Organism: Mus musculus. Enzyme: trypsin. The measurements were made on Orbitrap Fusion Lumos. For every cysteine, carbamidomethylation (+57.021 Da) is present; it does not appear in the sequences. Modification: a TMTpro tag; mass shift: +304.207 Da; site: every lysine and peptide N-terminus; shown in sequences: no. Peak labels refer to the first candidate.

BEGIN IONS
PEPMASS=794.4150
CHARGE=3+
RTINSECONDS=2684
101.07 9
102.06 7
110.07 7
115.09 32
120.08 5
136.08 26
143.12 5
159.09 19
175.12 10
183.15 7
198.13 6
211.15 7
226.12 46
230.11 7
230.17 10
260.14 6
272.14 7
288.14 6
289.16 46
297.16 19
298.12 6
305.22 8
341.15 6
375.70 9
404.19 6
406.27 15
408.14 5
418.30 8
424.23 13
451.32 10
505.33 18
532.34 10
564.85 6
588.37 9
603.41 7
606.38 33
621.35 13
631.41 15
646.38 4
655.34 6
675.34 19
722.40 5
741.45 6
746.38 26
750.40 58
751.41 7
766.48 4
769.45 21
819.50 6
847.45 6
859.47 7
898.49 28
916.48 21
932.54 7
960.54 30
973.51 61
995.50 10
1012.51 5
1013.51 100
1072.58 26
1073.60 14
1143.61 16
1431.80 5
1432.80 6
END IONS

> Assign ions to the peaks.
175.12 y1+ +R
289.16 y2+ +N
404.19 y3+ +D
675.34 y6+ +SAL
746.38 y7+ +A
859.47 y8+ +L
916.48 y9+ +G
973.51 y10+ +G
1072.58 y11+ +V
1143.61 y12+ +A
406.27 b1+ +T
505.33 b2+ +V
606.38 b3+ +T
769.45 b4+ +Y
898.49 b5+ +E
1013.51 b6+ +D
272.14 y2-NH3+
588.37 b3-H2O+
995.50 b6-H2O+
741.45 a4+
198.13 int. PQ-CO
226.12 int. PQ
230.11 int. ASA
297.16 int. PQA
341.15 int. DPQ
408.14 int. YED
101.07 immonium Q
102.06 immonium E
136.08 immonium Y
305.22 cleaved tag

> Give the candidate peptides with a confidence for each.
1. TVTYEDPQAVGGLASALDNR | very strong

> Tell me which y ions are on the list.
y1, y2, y3, y6, y7, y8, y9, y10, y11 and y12.

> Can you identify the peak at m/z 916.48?
m/z 916.48 is assigned as y9+, that is, the last 9 residues (GLASALDNR), charge 1+.

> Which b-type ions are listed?
b1, b2, b3, b4, b5 and b6.

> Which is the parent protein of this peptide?
TOM1-like protein 2 (Tom1l2, Q5SRX1), residues 401 to 420.